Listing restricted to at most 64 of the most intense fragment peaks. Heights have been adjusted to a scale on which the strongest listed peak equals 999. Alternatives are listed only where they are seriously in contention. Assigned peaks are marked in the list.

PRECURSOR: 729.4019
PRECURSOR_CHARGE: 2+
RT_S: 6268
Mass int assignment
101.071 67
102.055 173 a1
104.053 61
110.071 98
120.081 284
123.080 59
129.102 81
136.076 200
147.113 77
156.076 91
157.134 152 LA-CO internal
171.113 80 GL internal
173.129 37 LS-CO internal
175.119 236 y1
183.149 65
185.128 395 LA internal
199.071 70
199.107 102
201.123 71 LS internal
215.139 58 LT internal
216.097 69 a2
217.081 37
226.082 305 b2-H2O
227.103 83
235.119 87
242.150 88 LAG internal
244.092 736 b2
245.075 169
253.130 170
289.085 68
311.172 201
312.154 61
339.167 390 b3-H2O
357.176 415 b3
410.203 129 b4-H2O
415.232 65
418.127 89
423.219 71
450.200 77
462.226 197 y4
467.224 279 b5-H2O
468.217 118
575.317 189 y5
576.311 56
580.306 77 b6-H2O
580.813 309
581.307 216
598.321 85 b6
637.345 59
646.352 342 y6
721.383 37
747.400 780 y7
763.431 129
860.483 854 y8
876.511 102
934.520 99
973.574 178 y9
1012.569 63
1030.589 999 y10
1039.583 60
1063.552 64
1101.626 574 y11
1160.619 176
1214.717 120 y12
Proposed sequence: ENLAGLLTALSAER (confidence 99%)
Theoretical neutral mass: 1456.7886 Da
Matched intensity: 67%
Cleavages seen: 10 of 13
Protein: Ankyrin repeat protein 3 (GL50803_0061564, A0A644EY11)
Protein's organism: Giardia intestinalis
Residues the ladder does not order: E1-N2, S11-E13

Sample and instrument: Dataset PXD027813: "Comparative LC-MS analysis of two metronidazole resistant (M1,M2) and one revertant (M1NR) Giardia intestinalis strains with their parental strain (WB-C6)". The analysed material came from Giardia lamblia ATCC 50803. Sample details: material: trophozoite cells; medium: TYI-S-33; strain: WB-C6; genotype: parental, metronidazole sensitive. Protease: trypsin. Acquisition details: instrument Q Exactive Plus, fragmentation HCD.